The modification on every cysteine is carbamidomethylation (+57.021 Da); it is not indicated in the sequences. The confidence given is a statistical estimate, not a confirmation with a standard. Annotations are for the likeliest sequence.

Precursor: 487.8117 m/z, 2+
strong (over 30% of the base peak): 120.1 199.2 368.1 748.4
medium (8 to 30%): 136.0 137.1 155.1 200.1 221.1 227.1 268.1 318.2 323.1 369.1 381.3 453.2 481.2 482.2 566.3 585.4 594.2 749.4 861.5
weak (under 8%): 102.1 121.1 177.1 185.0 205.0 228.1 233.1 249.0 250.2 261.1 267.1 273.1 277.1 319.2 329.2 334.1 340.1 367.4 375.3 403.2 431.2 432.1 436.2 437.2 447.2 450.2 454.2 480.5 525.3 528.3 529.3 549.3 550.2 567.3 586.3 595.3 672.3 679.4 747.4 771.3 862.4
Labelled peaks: imm. F 120.1, imm. Y 136.0, y1 155.1, a2 199.2, b2 227.1, y2 268.1, y3 381.3, y7++ 431.2, b4 447.2, y4 528.3, y4 iso1 529.3, a5 566.3, y5 585.4, y5 iso1 586.3, b5 594.2, b5 iso1 595.3, a6 679.4, y6 748.4, y6 iso1 749.4, y7 861.5, y7 iso1 862.4
What it could be:
#1 LLYGFLIK(+8.01) | firm, 99%
Mods: a heavy SILAC label on K8 | Formula: C44[13C]6H79N7[15N]2O10 | Calculated mass: 973.6092 Da | Error: -0.4 ppm | Intensity explained: 55% | Precursor neutral mass: 973.609 Da | Stretches of unproven order: none

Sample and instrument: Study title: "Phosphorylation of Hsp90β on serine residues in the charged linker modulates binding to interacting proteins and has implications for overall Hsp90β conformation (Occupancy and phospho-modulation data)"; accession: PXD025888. Taxon: Homo sapiens. What were the spectra measured on? Orbitrap Fusion. MS2 resolution: low (0.5 m/z tolerance).